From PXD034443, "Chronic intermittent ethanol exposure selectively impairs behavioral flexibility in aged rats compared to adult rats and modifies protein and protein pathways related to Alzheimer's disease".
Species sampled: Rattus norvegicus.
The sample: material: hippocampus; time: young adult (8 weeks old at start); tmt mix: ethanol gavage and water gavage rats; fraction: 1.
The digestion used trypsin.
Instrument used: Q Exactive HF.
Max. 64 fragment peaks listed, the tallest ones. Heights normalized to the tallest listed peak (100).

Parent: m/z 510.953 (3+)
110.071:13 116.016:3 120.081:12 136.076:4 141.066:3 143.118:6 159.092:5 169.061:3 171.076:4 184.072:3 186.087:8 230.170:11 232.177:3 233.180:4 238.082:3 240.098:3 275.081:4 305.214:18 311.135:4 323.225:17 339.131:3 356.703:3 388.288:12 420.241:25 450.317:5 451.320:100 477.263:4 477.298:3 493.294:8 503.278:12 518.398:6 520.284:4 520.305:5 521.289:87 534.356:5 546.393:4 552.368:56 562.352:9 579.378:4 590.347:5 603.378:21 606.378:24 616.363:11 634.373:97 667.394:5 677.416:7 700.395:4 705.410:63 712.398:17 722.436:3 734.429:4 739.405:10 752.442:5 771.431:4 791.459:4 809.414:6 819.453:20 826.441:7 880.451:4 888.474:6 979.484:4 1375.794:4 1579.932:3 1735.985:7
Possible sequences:
  [+304.2071]-DTLANC[+57.0215]TK[+304.2071]: firm
Calculated monoisotopic mass: 1529.8369 Da; Intensity explained: 71%; Bond coverage: 7 of 7; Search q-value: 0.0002; Neutral mass: 1529.837 Da; Order not fixed by the main ion series: none
Marked peaks: 451.320 y1; 634.373 b3; 521.289 b2; 705.410 b4; 552.368 y2; 420.241 b1; 606.378 a3; 819.453 b5; 305.214 intact tag; 712.398 y3; 503.278 b2-H2O; 616.363 b3-H2O; 493.294 a2; 186.087 int AN; 826.441 y4; 677.416 a4; 809.414 y4-NH3; 534.356 y2-H2O; 275.081 int NC[+57.0215]; 791.459 a5; 880.451 y5-NH3; 979.484 b6; 356.703 y3^2